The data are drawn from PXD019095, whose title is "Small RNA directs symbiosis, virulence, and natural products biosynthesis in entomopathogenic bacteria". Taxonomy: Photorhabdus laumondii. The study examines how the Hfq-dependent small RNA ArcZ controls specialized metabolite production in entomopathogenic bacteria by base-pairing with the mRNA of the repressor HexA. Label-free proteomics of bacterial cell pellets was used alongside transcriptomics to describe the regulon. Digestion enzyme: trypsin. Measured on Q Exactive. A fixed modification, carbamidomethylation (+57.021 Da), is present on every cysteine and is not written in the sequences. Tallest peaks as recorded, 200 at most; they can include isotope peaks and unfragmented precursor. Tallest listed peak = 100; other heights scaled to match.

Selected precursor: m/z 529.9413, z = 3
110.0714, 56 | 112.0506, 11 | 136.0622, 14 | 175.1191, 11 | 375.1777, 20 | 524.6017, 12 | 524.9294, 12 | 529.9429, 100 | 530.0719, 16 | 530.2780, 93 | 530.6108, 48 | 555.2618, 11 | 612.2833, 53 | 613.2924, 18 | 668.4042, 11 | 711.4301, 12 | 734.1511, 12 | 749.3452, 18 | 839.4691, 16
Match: IRIEAQQHGGGHER, highly likely
Mods: none; Molecular formula: C65H106N26O21; Calculated monoisotopic mass: 1586.8026 Da; Explained intensity: 84%; Backbone bonds with an ion: 5 of 13; Protein match: Cysteine desulfurase IscS (iscS, Q7N224); Residues: 224-237; Species: Photorhabdus laumondii; Measured neutral mass: 1586.802 Da; Order not fixed by the main ion series: I1-Q6, G10-E13
Peaks accounted for:
175.1191 → y1
555.2618 → y5
612.2833 → y6
749.3452 → y7
375.1777 → y7++
711.4301 → b6
839.4691 → b7
529.9429 → prec+++
110.0714 → immonium H
530.2780 → prec+++ iso1
530.6108 → prec+++ iso2
613.2924 → y6 iso1